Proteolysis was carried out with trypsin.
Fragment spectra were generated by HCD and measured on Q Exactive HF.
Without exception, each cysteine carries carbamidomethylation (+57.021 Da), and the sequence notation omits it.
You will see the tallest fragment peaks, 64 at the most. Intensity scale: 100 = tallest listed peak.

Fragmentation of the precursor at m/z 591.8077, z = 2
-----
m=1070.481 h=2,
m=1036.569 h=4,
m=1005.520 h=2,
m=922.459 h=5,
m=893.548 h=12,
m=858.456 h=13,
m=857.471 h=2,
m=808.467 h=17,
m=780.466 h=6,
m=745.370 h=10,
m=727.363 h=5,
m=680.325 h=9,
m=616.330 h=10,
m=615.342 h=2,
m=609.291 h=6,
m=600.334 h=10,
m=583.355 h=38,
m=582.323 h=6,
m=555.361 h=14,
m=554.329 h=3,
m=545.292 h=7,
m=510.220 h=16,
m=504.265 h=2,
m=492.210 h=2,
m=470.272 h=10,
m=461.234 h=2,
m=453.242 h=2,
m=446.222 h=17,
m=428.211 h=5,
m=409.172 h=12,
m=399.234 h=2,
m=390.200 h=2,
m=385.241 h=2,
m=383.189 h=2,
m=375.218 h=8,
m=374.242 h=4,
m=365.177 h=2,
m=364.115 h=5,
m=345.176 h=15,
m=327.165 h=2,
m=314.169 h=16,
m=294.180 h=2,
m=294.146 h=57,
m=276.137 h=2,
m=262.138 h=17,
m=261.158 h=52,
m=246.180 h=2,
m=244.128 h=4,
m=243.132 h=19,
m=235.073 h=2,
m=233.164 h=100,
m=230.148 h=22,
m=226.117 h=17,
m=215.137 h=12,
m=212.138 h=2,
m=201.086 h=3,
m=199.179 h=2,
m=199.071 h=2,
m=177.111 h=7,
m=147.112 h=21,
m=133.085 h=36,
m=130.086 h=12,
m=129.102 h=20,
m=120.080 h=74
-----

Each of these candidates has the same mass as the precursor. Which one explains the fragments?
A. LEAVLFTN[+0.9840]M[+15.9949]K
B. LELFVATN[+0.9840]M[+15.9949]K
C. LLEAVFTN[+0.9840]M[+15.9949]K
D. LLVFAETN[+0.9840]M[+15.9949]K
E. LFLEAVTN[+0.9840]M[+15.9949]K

Candidate E, LFLEAVTN[+0.9840]M[+15.9949]K.

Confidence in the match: almost certain
Annotated peaks: imm. F 120.080, y1-H2O 129.102, y1-NH3 130.086, y1 147.112, int EA 201.086, int LE-CO 215.137, y2-CH4SO 230.148, a2 233.164, int LE 243.132, b2 261.158, y2-H2O 276.137, y2 294.146, int LEA 314.169, y3-CH4SO 345.176, int TN[+0.9840]M[+15.9949] 364.115, b3 374.242, int FLE 390.200, y3 409.172, y4-CH4SO 446.222, int FLEA 461.234, y4-H2O 492.210, y4 510.220, y5-CH4SO 545.292, y5 609.291, y6-CH4SO 616.330, y6 680.325, y7-CH4SO 745.370, y8-CH4SO 858.456, y8 922.459, y9-CH4SO 1005.520